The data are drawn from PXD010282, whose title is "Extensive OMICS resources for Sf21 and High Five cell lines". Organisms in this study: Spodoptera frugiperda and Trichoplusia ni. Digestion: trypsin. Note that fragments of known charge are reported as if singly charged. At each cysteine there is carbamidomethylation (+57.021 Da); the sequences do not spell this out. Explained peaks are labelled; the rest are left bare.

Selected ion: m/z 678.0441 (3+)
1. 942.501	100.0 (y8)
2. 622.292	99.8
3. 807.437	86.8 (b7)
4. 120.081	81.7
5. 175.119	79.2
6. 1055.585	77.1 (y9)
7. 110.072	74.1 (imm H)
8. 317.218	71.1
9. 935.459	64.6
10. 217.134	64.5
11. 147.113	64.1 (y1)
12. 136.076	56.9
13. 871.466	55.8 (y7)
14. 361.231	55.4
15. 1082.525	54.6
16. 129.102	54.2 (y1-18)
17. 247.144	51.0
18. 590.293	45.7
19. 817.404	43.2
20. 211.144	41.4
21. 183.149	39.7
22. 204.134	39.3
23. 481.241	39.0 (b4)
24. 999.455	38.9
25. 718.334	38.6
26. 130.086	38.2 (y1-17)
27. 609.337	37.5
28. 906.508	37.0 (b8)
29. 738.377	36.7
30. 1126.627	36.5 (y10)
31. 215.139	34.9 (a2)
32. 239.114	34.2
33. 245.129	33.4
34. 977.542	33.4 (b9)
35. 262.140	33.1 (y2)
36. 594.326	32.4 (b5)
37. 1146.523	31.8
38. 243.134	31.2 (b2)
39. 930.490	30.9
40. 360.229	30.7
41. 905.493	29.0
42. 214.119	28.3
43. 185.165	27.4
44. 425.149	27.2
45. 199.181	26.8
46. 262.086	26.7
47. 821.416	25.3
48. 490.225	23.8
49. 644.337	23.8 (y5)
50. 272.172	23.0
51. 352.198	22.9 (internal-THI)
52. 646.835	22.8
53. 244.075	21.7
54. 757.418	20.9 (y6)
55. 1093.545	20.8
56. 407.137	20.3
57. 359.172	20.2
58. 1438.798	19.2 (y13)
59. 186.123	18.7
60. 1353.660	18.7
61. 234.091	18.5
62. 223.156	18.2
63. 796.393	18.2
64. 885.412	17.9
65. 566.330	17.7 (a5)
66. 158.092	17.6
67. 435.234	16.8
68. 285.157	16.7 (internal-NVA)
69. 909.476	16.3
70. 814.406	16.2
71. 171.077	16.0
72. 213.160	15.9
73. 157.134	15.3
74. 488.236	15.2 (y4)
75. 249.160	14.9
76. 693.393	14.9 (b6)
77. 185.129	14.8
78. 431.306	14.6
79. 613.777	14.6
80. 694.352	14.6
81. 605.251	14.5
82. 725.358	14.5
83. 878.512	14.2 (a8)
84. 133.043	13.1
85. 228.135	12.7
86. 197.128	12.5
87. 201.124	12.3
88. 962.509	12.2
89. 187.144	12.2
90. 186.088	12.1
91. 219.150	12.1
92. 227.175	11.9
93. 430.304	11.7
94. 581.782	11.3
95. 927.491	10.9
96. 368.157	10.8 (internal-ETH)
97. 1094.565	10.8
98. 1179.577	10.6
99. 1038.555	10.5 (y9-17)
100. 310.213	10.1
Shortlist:
#1 IETHIVNVALANIRPEDK (firm)
PTMs: none
Precursor mass error: -0.4 ppm
Neutral mass: 2031.110 Da
Residues whose order the peaks leave open: I1-E2, T3-H4, P15-E16